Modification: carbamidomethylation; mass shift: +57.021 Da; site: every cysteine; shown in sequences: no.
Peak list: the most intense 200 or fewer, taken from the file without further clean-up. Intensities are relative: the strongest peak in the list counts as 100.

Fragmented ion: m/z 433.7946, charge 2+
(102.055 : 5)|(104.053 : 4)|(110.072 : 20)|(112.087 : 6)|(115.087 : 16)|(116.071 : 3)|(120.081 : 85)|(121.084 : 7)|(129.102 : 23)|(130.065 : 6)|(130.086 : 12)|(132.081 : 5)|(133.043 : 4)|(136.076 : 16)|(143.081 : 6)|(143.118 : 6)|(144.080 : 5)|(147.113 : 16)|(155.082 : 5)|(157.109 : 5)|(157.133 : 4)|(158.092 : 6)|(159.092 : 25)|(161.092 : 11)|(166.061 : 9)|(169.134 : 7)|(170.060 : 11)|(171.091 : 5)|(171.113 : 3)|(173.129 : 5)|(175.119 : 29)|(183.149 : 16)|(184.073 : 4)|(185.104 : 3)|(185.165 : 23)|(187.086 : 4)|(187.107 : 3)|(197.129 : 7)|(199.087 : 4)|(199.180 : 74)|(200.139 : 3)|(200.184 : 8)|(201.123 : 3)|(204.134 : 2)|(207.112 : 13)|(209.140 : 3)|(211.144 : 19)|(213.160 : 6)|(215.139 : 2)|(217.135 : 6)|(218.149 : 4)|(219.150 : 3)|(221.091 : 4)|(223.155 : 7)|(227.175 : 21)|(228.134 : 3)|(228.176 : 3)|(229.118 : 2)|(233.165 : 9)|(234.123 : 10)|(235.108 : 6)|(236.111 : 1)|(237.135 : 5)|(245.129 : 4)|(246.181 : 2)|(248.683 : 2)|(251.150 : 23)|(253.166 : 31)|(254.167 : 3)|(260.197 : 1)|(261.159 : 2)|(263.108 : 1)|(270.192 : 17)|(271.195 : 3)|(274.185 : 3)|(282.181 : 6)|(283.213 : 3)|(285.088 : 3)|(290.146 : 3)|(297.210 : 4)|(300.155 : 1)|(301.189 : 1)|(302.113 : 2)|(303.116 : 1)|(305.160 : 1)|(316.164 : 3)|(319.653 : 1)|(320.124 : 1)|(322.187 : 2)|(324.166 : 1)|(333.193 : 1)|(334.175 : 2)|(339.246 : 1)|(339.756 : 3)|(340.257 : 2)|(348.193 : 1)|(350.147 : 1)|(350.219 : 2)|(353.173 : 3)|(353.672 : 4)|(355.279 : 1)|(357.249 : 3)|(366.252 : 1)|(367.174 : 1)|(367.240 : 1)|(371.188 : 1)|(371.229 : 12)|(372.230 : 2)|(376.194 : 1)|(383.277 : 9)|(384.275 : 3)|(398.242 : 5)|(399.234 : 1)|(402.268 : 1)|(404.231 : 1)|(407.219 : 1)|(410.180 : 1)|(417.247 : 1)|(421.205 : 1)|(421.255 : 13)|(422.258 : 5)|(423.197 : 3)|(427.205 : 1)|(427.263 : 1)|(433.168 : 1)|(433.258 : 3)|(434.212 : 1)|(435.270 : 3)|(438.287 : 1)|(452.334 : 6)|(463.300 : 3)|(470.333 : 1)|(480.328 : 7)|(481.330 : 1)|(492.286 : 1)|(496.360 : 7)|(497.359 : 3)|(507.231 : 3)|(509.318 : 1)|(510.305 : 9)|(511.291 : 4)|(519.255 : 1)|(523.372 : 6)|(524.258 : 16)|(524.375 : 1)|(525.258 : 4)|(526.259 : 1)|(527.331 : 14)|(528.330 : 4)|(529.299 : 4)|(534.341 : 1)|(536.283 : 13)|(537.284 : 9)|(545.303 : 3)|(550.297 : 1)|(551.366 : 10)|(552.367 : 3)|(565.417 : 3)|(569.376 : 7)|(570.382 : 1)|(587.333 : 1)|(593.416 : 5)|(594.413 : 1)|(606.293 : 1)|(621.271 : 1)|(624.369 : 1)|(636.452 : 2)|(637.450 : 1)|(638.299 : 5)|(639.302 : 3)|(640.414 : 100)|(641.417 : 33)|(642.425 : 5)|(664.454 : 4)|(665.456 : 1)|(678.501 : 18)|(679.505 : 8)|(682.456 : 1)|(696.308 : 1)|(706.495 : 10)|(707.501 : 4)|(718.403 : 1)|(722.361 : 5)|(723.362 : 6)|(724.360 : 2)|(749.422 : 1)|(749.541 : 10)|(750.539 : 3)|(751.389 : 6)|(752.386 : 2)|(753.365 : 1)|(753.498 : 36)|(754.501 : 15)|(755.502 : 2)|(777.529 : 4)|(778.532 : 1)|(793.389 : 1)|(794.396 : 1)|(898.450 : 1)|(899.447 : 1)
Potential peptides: {"LLIRPLAA": "99%"}
Mods: none; Intensity explained: 35%; From protein: N-acetyltransferase domain-containing protein (NCU08390, Q7SD61); Neutral mass: 865.575 Da; Order taken from the database: none
Peak assignments:
112.087  imm R-17
143.081  y2-18
161.092  y2
199.180  a2
200.184  a2 M+1
227.175  b2
228.176  b2 M+1
248.683  b4^2
282.181  int PLA
297.210  b5^2
371.229  y4
372.230  y4 M+1
383.277  int LIR
480.328  int LIRP
481.330  int LIRP M+1
496.360  b4
497.359  b4 M+1
510.305  y5-17
527.331  y5
528.330  y5 M+1
565.417  a5
593.416  b5
640.414  y6
641.417  y6 M+1
642.425  y6 M+2
678.501  a6
679.505  a6 M+1
706.495  b6
707.501  b6 M+1
749.541  a7
750.539  a7 M+1
753.498  y7
754.501  y7 M+1
755.502  y7 M+2
777.529  b7
778.532  b7 M+1

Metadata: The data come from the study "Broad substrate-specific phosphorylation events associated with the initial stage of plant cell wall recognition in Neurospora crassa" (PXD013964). Material from Neurospora crassa was analysed. Digestion protease: trypsin. Mass spectrometer used: Q Exactive.